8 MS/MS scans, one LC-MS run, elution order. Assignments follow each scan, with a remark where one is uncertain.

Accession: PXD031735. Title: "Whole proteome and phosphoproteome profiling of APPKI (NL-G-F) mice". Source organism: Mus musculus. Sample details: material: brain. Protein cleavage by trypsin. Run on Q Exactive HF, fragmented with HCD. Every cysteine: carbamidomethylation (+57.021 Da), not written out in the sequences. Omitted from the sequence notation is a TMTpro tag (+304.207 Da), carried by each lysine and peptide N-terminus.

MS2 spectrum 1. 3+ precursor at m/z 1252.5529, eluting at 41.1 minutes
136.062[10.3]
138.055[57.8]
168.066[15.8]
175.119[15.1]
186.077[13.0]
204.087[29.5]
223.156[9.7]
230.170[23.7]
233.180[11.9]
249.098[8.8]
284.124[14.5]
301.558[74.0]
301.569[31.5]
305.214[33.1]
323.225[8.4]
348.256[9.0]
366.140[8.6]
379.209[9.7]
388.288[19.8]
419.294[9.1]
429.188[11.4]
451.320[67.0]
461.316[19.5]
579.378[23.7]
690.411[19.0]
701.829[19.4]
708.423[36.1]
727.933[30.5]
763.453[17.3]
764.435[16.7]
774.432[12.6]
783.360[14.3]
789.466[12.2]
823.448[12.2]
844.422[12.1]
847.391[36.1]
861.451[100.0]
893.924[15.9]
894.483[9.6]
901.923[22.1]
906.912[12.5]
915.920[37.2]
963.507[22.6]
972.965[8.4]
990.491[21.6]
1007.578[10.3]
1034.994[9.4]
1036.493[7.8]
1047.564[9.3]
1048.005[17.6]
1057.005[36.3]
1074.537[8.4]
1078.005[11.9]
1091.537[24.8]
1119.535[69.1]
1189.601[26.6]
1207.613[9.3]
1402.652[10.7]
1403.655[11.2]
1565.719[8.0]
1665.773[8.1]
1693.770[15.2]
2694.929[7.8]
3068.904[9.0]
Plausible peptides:
1. RGGGGGDEEPGEYQHIQT(+79.97)ESPES(+79.97)ADEQK (confidence 50%)
2. RGGGGGDEEPGEYQHIQTES(+79.97)PES(+79.97)ADEQK (confidence 25%)
3. RGGGGGDEEPGEYQHIQT(+79.97)ES(+79.97)PESADEQK (confidence 20%)
Same sequence; the site is what is uncertain.
Assigned peaks (first sequence):
136.062[10.3] [unknown]
138.055[57.8] [unknown]
168.066[15.8] [unknown]
175.119[15.1] [unknown]
186.077[13.0] [unknown]
204.087[29.5] [unknown]
223.156[9.7] [unknown]
230.170[23.7] [unknown]
233.180[11.9] [unknown]
249.098[8.8] [unknown]
284.124[14.5] [internal EPG]
301.558[74.0] [unknown]
301.569[31.5] [unknown]
305.214[33.1] [tag ion]
323.225[8.4] [unknown]
348.256[9.0] [unknown]
366.140[8.6] [unknown]
379.209[9.7] [internal QHI]
388.288[19.8] [unknown]
419.294[9.1] [unknown]
429.188[11.4] [internal YQH]
451.320[67.0] [y1]
461.316[19.5] [b1]
579.378[23.7] [y2]
690.411[19.0] [y3-H2O]
701.829[19.4] [b12^2+]
708.423[36.1] [y3]
727.933[30.5] [unknown]
763.453[17.3] [unknown]
764.435[16.7] [unknown]
774.432[12.6] [unknown]
783.360[14.3] [b13^2+]
789.466[12.2] [unknown]
823.448[12.2] [y4]
844.422[12.1] [b7-NH3]
847.391[36.1] [b14^2+]
861.451[100.0] [b7]
893.924[15.9] [unknown]
894.483[9.6] [y5]
901.923[22.1] [unknown]
906.912[12.5] [b15-H2O^2+]
915.920[37.2] [b15^2+]
963.507[22.6] [y6-H3PO4]
972.965[8.4] [unknown]
990.491[21.6] [b8]
1007.578[10.3] [unknown]
1034.994[9.4] [unknown]
1036.493[7.8] [b17^2+]
1047.564[9.3] [unknown]
1048.005[17.6] [unknown]
1057.005[36.3] [unknown]
1074.537[8.4] [unknown]
1078.005[11.9] [b18-H3PO4^2+]
1091.537[24.8] [a9]
1119.535[69.1] [b9]
1189.601[26.6] [y8-H3PO4]
1207.613[9.3] [unknown]
1402.652[10.7] [b12]
1403.655[11.2] [b12 iso1]
1565.719[8.0] [b13]
1665.773[8.1] [a14]
1693.770[15.2] [b14]
2694.929[7.8] [unknown]
3068.904[9.0] [unknown]

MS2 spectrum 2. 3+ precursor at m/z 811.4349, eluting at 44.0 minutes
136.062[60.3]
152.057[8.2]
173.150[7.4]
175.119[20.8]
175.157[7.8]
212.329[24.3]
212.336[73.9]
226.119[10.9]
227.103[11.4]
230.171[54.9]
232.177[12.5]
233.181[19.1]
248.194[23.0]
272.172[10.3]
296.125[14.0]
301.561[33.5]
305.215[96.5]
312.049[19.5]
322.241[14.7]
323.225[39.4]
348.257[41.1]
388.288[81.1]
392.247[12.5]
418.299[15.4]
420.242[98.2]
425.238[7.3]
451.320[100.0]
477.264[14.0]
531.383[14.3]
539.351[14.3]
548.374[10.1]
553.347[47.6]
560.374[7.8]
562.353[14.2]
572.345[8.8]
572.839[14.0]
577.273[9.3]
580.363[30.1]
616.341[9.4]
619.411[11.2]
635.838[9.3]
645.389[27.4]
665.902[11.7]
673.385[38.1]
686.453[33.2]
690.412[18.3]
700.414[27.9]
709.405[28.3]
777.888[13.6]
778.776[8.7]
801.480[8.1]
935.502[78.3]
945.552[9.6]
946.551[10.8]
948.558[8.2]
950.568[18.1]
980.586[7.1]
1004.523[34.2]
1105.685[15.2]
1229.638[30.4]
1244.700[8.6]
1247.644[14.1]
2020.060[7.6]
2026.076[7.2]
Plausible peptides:
1. DGPVKPQS(+79.97)PEEEK (confidence 99%)
Modified residues: phosphorylation on S8
Elemental formula: C85[13C]21H174N19[15N]6O36P
Precursor mass error: +0.5 ppm
Assigned peaks:
136.062[60.3] [unknown]
152.057[8.2] [unknown]
173.150[7.4] [unknown]
175.119[20.8] [unknown]
175.157[7.8] [unknown]
212.329[24.3] [unknown]
212.336[73.9] [unknown]
226.119[10.9] [unknown]
227.103[11.4] [unknown]
230.171[54.9] [unknown]
232.177[12.5] [unknown]
233.181[19.1] [unknown]
248.194[23.0] [unknown]
272.172[10.3] [unknown]
296.125[14.0] [unknown]
301.561[33.5] [unknown]
305.215[96.5] [tag ion]
312.049[19.5] [unknown]
322.241[14.7] [unknown]
323.225[39.4] [unknown]
348.257[41.1] [unknown]
388.288[81.1] [unknown]
392.247[12.5] [a1]
418.299[15.4] [unknown]
420.242[98.2] [b1]
425.238[7.3] [unknown]
451.320[100.0] [y1]
477.264[14.0] [b2]
531.383[14.3] [unknown]
539.351[14.3] [unknown]
548.374[10.1] [unknown]
553.347[47.6] [b5^2+]
560.374[7.8] [unknown]
562.353[14.2] [y2-H2O]
572.345[8.8] [unknown]
572.839[14.0] [unknown]
577.273[9.3] [unknown]
580.363[30.1] [y2]
616.341[9.4] [unknown]
619.411[11.2] [unknown]
635.838[9.3] [unknown]
645.389[27.4] [a4]
665.902[11.7] [b7^2+]
673.385[38.1] [b4]
686.453[33.2] [internal GPVK]
690.412[18.3] [unknown]
700.414[27.9] [b8-H3PO4^2+]
709.405[28.3] [y3]
777.888[13.6] [unknown]
778.776[8.7] [precursor-H3PO4^3+]
801.480[8.1] [unknown]
935.502[78.3] [y5]
945.552[9.6] [unknown]
946.551[10.8] [unknown]
948.558[8.2] [unknown]
950.568[18.1] [unknown]
980.586[7.1] [unknown]
1004.523[34.2] [y6-H3PO4]
1105.685[15.2] [b5]
1229.638[30.4] [y8-H3PO4]
1244.700[8.6] [unknown]
1247.644[14.1] [unknown]
2020.060[7.6] [unknown]
2026.076[7.2] [unknown]

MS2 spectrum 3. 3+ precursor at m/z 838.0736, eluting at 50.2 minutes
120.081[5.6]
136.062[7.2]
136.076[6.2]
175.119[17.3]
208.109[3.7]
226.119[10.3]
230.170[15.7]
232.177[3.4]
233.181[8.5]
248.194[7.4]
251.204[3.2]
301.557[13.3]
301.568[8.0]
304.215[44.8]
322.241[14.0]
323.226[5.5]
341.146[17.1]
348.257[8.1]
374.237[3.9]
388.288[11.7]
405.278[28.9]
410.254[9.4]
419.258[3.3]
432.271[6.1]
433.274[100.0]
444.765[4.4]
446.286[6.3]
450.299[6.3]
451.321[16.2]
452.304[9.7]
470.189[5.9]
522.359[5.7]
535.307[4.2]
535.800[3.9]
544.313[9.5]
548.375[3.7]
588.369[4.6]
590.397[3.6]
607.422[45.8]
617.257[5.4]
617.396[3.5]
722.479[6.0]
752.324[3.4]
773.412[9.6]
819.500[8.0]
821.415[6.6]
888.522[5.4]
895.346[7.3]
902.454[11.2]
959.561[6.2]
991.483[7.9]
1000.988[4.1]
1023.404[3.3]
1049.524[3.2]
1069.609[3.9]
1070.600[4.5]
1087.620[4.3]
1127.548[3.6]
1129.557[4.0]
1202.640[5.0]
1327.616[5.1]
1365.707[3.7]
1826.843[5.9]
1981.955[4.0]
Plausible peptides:
1. QPQDEFYDQAS(+79.97)PDKR (confidence 99%)
Modified residues: phosphorylation on S11
Elemental formula: C94[13C]14H165N24[15N]4O38P
Precursor mass error: +2.4 ppm
Assigned peaks:
120.081[5.6] [imm(F)]
136.062[7.2] [unknown]
136.076[6.2] [imm(Y)]
175.119[17.3] [y1]
208.109[3.7] [unknown]
226.119[10.3] [internal PQ]
230.170[15.7] [unknown]
232.177[3.4] [unknown]
233.181[8.5] [unknown]
248.194[7.4] [unknown]
251.204[3.2] [unknown]
301.557[13.3] [unknown]
301.568[8.0] [unknown]
304.215[44.8] [y2^2+]
322.241[14.0] [unknown]
323.226[5.5] [unknown]
341.146[17.1] [internal PQD]
348.257[8.1] [unknown]
374.237[3.9] [unknown]
388.288[11.7] [unknown]
405.278[28.9] [a1]
410.254[9.4] [y4^2+]
419.258[3.3] [unknown]
432.271[6.1] [unknown]
433.274[100.0] [b1]
444.765[4.4] [y5-H3PO4^2+]
446.286[6.3] [unknown]
450.299[6.3] [unknown]
451.321[16.2] [unknown]
452.304[9.7] [unknown]
470.189[5.9] [internal PQDE]
522.359[5.7] [unknown]
535.307[4.2] [unknown]
535.800[3.9] [unknown]
544.313[9.5] [y7-H3PO4^2+]
548.375[3.7] [unknown]
588.369[4.6] [unknown]
590.397[3.6] [y2-NH3]
607.422[45.8] [y2]
617.257[5.4] [internal PQDEF]
617.396[3.5] [unknown]
722.479[6.0] [unknown]
752.324[3.4] [unknown]
773.412[9.6] [b4]
819.500[8.0] [y4]
821.415[6.6] [y11-H3PO4^2+]
888.522[5.4] [y5-H3PO4]
895.346[7.3] [unknown]
902.454[11.2] [b5]
959.561[6.2] [y6-H3PO4]
991.483[7.9] [y14-H3PO4^2+]
1000.988[4.1] [unknown]
1023.404[3.3] [unknown]
1049.524[3.2] [b6]
1069.609[3.9] [unknown]
1070.600[4.5] [unknown]
1087.620[4.3] [y7-H3PO4]
1127.548[3.6] [unknown]
1129.557[4.0] [unknown]
1202.640[5.0] [y8-H3PO4]
1327.616[5.1] [b8]
1365.707[3.7] [y9-H3PO4]
1826.843[5.9] [unknown]
1981.955[4.0] [y14-H3PO4]

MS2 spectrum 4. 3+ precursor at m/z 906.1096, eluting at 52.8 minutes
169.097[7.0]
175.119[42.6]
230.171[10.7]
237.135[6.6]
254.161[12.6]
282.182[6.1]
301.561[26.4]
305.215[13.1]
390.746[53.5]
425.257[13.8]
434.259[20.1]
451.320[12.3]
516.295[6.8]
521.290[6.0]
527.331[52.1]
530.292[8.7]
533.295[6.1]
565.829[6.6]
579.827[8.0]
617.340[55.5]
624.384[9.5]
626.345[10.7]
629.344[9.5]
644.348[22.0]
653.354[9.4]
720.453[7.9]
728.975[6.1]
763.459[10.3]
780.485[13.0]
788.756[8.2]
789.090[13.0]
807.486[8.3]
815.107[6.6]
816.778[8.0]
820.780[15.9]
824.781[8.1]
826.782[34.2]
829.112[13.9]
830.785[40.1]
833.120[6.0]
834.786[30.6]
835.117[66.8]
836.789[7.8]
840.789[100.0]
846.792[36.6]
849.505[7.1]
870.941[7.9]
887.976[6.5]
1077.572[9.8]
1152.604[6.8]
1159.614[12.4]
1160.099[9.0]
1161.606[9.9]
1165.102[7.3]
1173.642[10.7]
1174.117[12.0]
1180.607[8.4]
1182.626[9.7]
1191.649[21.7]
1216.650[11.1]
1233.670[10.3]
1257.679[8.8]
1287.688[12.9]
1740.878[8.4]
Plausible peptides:
1. ESS(+79.97)REALVEPASES(+79.97)PRPALAR (confidence 90%)
2. ES(+79.97)SREALVEPASES(+79.97)PRPALAR (confidence 10%)
Same sequence; the site is what is uncertain.
Modified residues: phosphorylation on S3 and phosphorylation on S14
Elemental formula: C102[13C]7H185N31[15N]2O43P2
Precursor mass error: +4.2 ppm
Assigned peaks (first sequence):
169.097[7.0] [unknown]
175.119[42.6] [y1]
230.171[10.7] [unknown]
237.135[6.6] [unknown]
254.161[12.6] [unknown]
282.182[6.1] [internal PAL]
301.561[26.4] [unknown]
305.215[13.1] [tag ion]
390.746[53.5] [y7^2+]
425.257[13.8] [y8-H3PO4^2+]
434.259[20.1] [b1]
451.320[12.3] [unknown]
516.295[6.8] [unknown]
521.290[6.0] [b2]
527.331[52.1] [y5]
530.292[8.7] [b7-H3PO4^2+]
533.295[6.1] [y10-H3PO4^2+]
565.829[6.6] [unknown]
579.827[8.0] [b8-H3PO4^2+]
617.340[55.5] [y12-H3PO4^2+]
624.384[9.5] [unknown]
626.345[10.7] [unknown]
629.344[9.5] [unknown]
644.348[22.0] [b9-H3PO4^2+]
653.354[9.4] [unknown]
720.453[7.9] [unknown]
728.975[6.1] [unknown]
763.459[10.3] [y7-NH3]
780.485[13.0] [y7]
788.756[8.2] [unknown]
789.090[13.0] [unknown]
807.486[8.3] [unknown]
815.107[6.6] [unknown]
816.778[8.0] [unknown]
820.780[15.9] [unknown]
824.781[8.1] [unknown]
826.782[34.2] [unknown]
829.112[13.9] [unknown]
830.785[40.1] [unknown]
833.120[6.0] [unknown]
834.786[30.6] [unknown]
835.117[66.8] [unknown]
836.789[7.8] [unknown]
840.789[100.0] [unknown]
846.792[36.6] [unknown]
849.505[7.1] [y8-H3PO4]
870.941[7.9] [unknown]
887.976[6.5] [y17-H3PO4^2+]
1077.572[9.8] [unknown]
1152.604[6.8] [unknown]
1159.614[12.4] [unknown]
1160.099[9.0] [unknown]
1161.606[9.9] [unknown]
1165.102[7.3] [unknown]
1173.642[10.7] [unknown]
1174.117[12.0] [unknown]
1180.607[8.4] [unknown]
1182.626[9.7] [unknown]
1191.649[21.7] [unknown]
1216.650[11.1] [unknown]
1233.670[10.3] [y12-H3PO4]
1257.679[8.8] [unknown]
1287.688[12.9] [b9-H3PO4]
1740.878[8.4] [unknown]

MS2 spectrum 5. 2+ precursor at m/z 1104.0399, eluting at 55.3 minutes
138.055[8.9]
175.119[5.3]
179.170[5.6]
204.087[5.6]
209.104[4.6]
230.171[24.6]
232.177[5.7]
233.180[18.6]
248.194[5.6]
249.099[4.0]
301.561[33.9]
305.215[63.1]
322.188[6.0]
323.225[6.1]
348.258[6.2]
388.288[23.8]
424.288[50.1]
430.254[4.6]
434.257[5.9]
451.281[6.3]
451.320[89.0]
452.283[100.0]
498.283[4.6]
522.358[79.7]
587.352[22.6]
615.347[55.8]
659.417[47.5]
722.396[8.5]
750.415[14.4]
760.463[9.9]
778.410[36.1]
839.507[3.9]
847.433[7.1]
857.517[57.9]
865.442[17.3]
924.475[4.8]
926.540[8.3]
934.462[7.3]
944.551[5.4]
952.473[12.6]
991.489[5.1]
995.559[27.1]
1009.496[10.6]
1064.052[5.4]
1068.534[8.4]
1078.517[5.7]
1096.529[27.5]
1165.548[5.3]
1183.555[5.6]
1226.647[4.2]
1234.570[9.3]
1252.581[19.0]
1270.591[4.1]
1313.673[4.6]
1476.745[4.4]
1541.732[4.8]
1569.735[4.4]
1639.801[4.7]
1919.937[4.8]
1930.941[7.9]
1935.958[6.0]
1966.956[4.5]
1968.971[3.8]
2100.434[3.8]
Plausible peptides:
1. FYYSSGSSS(+79.97)PTHAK (confidence 90%)
2. FYYSSGSS(+79.97)SPTHAK (confidence 10%)
Same sequence; the site is what is uncertain.
Modified residues: phosphorylation on S9
Elemental formula: C84[13C]14H146N19[15N]4O32P
Precursor mass error: +2.7 ppm
Assigned peaks (first sequence):
138.055[8.9] [unknown]
175.119[5.3] [unknown]
179.170[5.6] [unknown]
204.087[5.6] [unknown]
209.104[4.6] [internal HA]
230.171[24.6] [unknown]
232.177[5.7] [unknown]
233.180[18.6] [unknown]
248.194[5.6] [unknown]
249.099[4.0] [unknown]
301.561[33.9] [unknown]
305.215[63.1] [tag ion]
322.188[6.0] [unknown]
323.225[6.1] [unknown]
348.258[6.2] [unknown]
388.288[23.8] [unknown]
424.288[50.1] [a1]
430.254[4.6] [unknown]
434.257[5.9] [unknown]
451.281[6.3] [unknown]
451.320[89.0] [y1]
452.283[100.0] [b1]
498.283[4.6] [unknown]
522.358[79.7] [y2]
587.352[22.6] [a2]
615.347[55.8] [b2]
659.417[47.5] [y3]
722.396[8.5] [unknown]
750.415[14.4] [a3]
760.463[9.9] [y4]
778.410[36.1] [b3]
839.507[3.9] [y5-H2O]
847.433[7.1] [b4-H2O]
857.517[57.9] [y5]
865.442[17.3] [b4]
924.475[4.8] [a5]
926.540[8.3] [y6-H3PO4]
934.462[7.3] [b5-H2O]
944.551[5.4] [unknown]
952.473[12.6] [b5]
991.489[5.1] [b6-H2O]
995.559[27.1] [unknown]
1009.496[10.6] [b6]
1064.052[5.4] [unknown]
1068.534[8.4] [a7]
1078.517[5.7] [b7-H2O]
1096.529[27.5] [b7]
1165.548[5.3] [b8-H2O]
1183.555[5.6] [b8]
1226.647[4.2] [unknown]
1234.570[9.3] [unknown]
1252.581[19.0] [b9-H3PO4]
1270.591[4.1] [unknown]
1313.673[4.6] [unknown]
1476.745[4.4] [unknown]
1541.732[4.8] [unknown]
1569.735[4.4] [unknown]
1639.801[4.7] [unknown]
1919.937[4.8] [unknown]
1930.941[7.9] [unknown]
1935.958[6.0] [unknown]
1966.956[4.5] [unknown]
1968.971[3.8] [unknown]
2100.434[3.8] [unknown]

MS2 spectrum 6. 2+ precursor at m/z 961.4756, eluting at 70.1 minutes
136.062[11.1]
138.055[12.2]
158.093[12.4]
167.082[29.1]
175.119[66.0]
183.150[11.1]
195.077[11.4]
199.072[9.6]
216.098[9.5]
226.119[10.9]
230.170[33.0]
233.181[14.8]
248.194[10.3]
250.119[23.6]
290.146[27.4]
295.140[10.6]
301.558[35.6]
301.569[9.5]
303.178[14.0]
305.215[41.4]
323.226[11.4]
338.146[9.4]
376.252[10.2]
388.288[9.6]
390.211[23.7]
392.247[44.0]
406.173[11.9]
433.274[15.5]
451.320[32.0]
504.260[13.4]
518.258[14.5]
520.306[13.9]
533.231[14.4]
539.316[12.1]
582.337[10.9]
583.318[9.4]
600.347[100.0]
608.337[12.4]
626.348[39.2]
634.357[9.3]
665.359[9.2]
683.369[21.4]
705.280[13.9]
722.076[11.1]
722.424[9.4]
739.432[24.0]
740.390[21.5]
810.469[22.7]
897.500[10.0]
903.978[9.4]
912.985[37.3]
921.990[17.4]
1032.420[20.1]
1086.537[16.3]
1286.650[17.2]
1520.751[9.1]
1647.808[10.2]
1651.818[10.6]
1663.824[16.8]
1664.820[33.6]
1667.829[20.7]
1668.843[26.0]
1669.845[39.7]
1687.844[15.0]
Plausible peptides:
1. SFSLASSGNS(+79.97)PISQR (confidence 75%)
2. SFSLASS(+79.97)GNSPISQR (confidence 20%)
Same sequence; the site is what is uncertain.
Assigned peaks (first sequence):
136.062[11.1] [unknown]
138.055[12.2] [unknown]
158.093[12.4] [y1-NH3]
167.082[29.1] [unknown]
175.119[66.0] [y1]
183.150[11.1] [unknown]
195.077[11.4] [unknown]
199.072[9.6] [unknown]
216.098[9.5] [unknown]
226.119[10.9] [unknown]
230.170[33.0] [unknown]
233.181[14.8] [unknown]
248.194[10.3] [unknown]
250.119[23.6] [unknown]
290.146[27.4] [unknown]
295.140[10.6] [unknown]
301.558[35.6] [unknown]
301.569[9.5] [unknown]
303.178[14.0] [y2]
305.215[41.4] [tag ion]
323.226[11.4] [unknown]
338.146[9.4] [unknown]
376.252[10.2] [unknown]
388.288[9.6] [unknown]
390.211[23.7] [y3]
392.247[44.0] [b1]
406.173[11.9] [unknown]
433.274[15.5] [unknown]
451.320[32.0] [unknown]
504.260[13.4] [unknown]
518.258[14.5] [unknown]
520.306[13.9] [unknown]
533.231[14.4] [unknown]
539.316[12.1] [b2]
582.337[10.9] [y5-H2O]
583.318[9.4] [y5-NH3]
600.347[100.0] [y5]
608.337[12.4] [b3-H2O]
626.348[39.2] [b3]
634.357[9.3] [unknown]
665.359[9.2] [unknown]
683.369[21.4] [unknown]
705.280[13.9] [unknown]
722.076[11.1] [unknown]
722.424[9.4] [unknown]
739.432[24.0] [b4]
740.390[21.5] [unknown]
810.469[22.7] [b5]
897.500[10.0] [b6]
903.978[9.4] [unknown]
912.985[37.3] [unknown]
921.990[17.4] [unknown]
1032.420[20.1] [unknown]
1086.537[16.3] [unknown]
1286.650[17.2] [unknown]
1520.751[9.1] [unknown]
1647.808[10.2] [unknown]
1651.818[10.6] [unknown]
1663.824[16.8] [unknown]
1664.820[33.6] [unknown]
1667.829[20.7] [unknown]
1668.843[26.0] [unknown]
1669.845[39.7] [unknown]
1687.844[15.0] [unknown]

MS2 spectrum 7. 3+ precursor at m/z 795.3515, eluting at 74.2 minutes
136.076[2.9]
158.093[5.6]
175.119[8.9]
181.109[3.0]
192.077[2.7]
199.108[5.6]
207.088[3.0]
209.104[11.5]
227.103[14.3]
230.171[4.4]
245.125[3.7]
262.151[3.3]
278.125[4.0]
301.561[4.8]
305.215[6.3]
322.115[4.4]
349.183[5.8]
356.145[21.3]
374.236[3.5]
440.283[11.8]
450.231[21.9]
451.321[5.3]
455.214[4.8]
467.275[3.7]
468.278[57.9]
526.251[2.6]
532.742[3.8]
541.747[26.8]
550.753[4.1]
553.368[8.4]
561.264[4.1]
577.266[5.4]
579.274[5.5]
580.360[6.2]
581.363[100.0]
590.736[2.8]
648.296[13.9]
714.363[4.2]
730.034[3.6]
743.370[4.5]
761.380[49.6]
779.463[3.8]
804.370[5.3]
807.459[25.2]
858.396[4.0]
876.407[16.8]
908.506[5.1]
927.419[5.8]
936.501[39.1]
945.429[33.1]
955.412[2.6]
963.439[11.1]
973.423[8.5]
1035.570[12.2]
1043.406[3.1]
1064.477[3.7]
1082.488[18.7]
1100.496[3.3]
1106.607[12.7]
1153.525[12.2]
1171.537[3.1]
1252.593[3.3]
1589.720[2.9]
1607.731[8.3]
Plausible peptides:
1. YLPEEVAHS(+79.97)DIS(+79.97)ETSSR (confidence 99%)
Modified residues: phosphorylation on S9 and phosphorylation on S12
Elemental formula: C89[13C]7H153N23[15N]2O41P2
Precursor mass error: +0.8 ppm
Assigned peaks:
136.076[2.9] [imm(Y)]
158.093[5.6] [y1-NH3]
175.119[8.9] [y1]
181.109[3.0] [internal AH-CO]
192.077[2.7] [unknown]
199.108[5.6] [internal PE-CO]
207.088[3.0] [unknown]
209.104[11.5] [internal AH]
227.103[14.3] [internal PE]
230.171[4.4] [unknown]
245.125[3.7] [y2-NH3]
262.151[3.3] [y2]
278.125[4.0] [unknown]
301.561[4.8] [unknown]
305.215[6.3] [tag ion]
322.115[4.4] [unknown]
349.183[5.8] [y3]
356.145[21.3] [internal PEE]
374.236[3.5] [unknown]
440.283[11.8] [a1]
450.231[21.9] [y4]
451.321[5.3] [unknown]
455.214[4.8] [internal PEEV]
467.275[3.7] [unknown]
468.278[57.9] [b1]
526.251[2.6] [internal PEEVA]
532.742[3.8] [unknown]
541.747[26.8] [unknown]
550.753[4.1] [unknown]
553.368[8.4] [a2]
561.264[4.1] [y5-H2O]
577.266[5.4] [unknown]
579.274[5.5] [y5]
580.360[6.2] [unknown]
581.363[100.0] [b2]
590.736[2.8] [y10-H3PO4^2+]
648.296[13.9] [y6-H3PO4]
714.363[4.2] [b10-H3PO4^2+]
730.034[3.6] [unknown]
743.370[4.5] [unknown]
761.380[49.6] [y7-H3PO4]
779.463[3.8] [a4]
804.370[5.3] [unknown]
807.459[25.2] [b4]
858.396[4.0] [unknown]
876.407[16.8] [y8-H3PO4]
908.506[5.1] [a5]
927.419[5.8] [unknown]
936.501[39.1] [b5]
945.429[33.1] [unknown]
955.412[2.6] [unknown]
963.439[11.1] [unknown]
973.423[8.5] [unknown]
1035.570[12.2] [b6]
1043.406[3.1] [y9-H3PO4]
1064.477[3.7] [unknown]
1082.488[18.7] [unknown]
1100.496[3.3] [unknown]
1106.607[12.7] [b7]
1153.525[12.2] [unknown]
1171.537[3.1] [unknown]
1252.593[3.3] [unknown]
1589.720[2.9] [unknown]
1607.731[8.3] [unknown]

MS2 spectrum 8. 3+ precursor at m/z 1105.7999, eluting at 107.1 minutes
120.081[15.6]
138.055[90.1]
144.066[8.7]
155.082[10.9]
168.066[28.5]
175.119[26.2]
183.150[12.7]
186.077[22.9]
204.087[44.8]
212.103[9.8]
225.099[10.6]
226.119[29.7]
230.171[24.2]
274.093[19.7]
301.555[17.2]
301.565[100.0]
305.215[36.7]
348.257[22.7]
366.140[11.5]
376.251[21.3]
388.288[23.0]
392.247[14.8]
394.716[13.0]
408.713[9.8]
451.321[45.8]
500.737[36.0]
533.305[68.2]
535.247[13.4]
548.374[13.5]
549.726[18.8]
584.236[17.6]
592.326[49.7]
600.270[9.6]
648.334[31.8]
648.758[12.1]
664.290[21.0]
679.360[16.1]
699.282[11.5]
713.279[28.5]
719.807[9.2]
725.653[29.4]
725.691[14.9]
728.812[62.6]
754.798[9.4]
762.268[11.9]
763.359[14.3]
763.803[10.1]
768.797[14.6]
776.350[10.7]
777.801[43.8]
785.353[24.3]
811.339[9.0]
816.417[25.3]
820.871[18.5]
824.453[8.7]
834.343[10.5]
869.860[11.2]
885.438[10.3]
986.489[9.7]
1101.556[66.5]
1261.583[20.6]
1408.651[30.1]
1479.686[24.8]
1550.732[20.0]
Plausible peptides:
1. ATDSHS(+79.97)DS(+79.97)EEELAAFCPQLDDSTVAR (confidence 99%)
Modified residues: phosphorylation on S6 and phosphorylation on S8
Elemental formula: C124[13C]7H206N34[15N]2O58P2S
Precursor mass error: +3.9 ppm
Assigned peaks:
120.081[15.6] [imm(F)]
138.055[90.1] [unknown]
144.066[8.7] [unknown]
155.082[10.9] [unknown]
168.066[28.5] [unknown]
175.119[26.2] [y1]
183.150[12.7] [unknown]
186.077[22.9] [unknown]
204.087[44.8] [unknown]
212.103[9.8] [unknown]
225.099[10.6] [internal SH]
226.119[29.7] [internal PQ]
230.171[24.2] [unknown]
274.093[19.7] [unknown]
301.555[17.2] [unknown]
301.565[100.0] [unknown]
305.215[36.7] [tag ion]
348.257[22.7] [a1]
366.140[11.5] [unknown]
376.251[21.3] [b1]
388.288[23.0] [unknown]
392.247[14.8] [unknown]
394.716[13.0] [unknown]
408.713[9.8] [b5^2+]
451.321[45.8] [unknown]
500.737[36.0] [b7-H3PO4^2+]
533.305[68.2] [y5]
535.247[13.4] [unknown]
548.374[13.5] [unknown]
549.726[18.8] [b7^2+]
584.236[17.6] [b8-H3PO4^2+]
592.326[49.7] [b3]
600.270[9.6] [unknown]
648.334[31.8] [y6]
648.758[12.1] [b9-H3PO4^2+]
664.290[21.0] [unknown]
679.360[16.1] [b4]
699.282[11.5] [unknown]
713.279[28.5] [b10-H3PO4^2+]
719.807[9.2] [unknown]
725.653[29.4] [unknown]
725.691[14.9] [unknown]
728.812[62.6] [unknown]
754.798[9.4] [unknown]
762.268[11.9] [b10^2+]
763.359[14.3] [y7]
763.803[10.1] [unknown]
768.797[14.6] [unknown]
776.350[10.7] [unknown]
777.801[43.8] [b11-H3PO4^2+]
785.353[24.3] [unknown]
811.339[9.0] [unknown]
816.417[25.3] [b5]
820.871[18.5] [unknown]
824.453[8.7] [unknown]
834.343[10.5] [b12-H3PO4^2+]
869.860[11.2] [b13-H3PO4^2+]
885.438[10.3] [b6-H3PO4]
986.489[9.7] [y9-H2O]
1101.556[66.5] [y10]
1261.583[20.6] [y11]
1408.651[30.1] [y12]
1479.686[24.8] [y13]
1550.732[20.0] [y14]